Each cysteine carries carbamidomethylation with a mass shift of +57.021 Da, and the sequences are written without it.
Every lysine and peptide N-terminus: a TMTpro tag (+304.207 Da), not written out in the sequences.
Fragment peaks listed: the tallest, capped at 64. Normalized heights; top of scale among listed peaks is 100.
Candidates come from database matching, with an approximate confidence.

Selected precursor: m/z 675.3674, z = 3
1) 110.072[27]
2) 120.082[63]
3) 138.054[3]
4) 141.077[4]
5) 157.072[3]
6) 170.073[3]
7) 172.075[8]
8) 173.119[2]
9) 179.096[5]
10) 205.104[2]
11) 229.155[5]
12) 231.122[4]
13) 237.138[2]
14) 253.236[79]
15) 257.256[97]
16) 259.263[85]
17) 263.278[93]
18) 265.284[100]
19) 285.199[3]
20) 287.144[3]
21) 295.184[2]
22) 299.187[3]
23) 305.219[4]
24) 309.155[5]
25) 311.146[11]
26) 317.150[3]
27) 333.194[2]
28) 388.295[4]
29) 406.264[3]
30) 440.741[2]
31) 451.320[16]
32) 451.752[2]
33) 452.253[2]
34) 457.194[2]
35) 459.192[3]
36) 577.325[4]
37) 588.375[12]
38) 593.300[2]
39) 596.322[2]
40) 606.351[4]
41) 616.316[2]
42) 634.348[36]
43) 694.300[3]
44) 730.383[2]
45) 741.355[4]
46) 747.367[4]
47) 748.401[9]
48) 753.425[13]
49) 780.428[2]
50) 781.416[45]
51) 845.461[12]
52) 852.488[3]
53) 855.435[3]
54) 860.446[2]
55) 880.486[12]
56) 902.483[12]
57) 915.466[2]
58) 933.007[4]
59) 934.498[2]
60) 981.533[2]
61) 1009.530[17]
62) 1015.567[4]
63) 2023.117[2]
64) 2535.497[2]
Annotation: 110.072: imm. H | 120.082: imm. F | 406.264: b1 | 451.320: y1 | 577.325: b3 | 588.375: y2 | 606.351: a4 | 634.348: b4 | 748.401: y3 | 753.425: a5 | 781.416: b5 | 845.461: y4 | 852.488: a6 | 880.486: b6 | 902.483: y5 | 981.533: a7 | 1009.530: b7 | 1015.567: y6
Possible identities:
- TNGGFVELGPCHK	almost certain
Modified residues: only the fixed ones
Formula: C77[13C]14H144N20[15N]4O25S
Precursor mass error: -0.1 ppm
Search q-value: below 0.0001
Observed mass: 2023.080 Da

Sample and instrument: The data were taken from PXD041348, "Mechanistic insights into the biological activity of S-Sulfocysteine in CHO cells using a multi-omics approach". This sample is of Cricetulus griseus origin. Sample conditions: run type: fraction series; strain: CHO-K1 GS; material: cells; extract: tryptic peptides, high pH reversed-phase fraction; fraction: fraction 3. Proteolysis was carried out with trypsin. Spectrometer: timsTOF Pro.